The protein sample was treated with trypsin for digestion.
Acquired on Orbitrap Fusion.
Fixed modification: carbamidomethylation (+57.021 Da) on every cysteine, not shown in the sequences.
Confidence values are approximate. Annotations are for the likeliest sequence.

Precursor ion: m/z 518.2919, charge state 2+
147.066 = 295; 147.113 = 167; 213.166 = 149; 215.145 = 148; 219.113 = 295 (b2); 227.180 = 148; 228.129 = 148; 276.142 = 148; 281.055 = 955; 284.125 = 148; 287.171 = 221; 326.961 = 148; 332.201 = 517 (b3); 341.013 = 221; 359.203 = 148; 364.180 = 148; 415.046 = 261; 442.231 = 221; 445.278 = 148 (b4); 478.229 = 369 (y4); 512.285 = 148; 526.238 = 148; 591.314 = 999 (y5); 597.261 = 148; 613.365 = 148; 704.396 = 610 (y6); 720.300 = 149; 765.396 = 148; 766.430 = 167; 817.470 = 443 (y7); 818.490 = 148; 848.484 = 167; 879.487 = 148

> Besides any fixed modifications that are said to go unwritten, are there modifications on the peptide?
No, nothing to report.

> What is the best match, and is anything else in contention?
AFLLLSSER - near certain

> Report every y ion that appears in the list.
y4, y5, y6 and y7.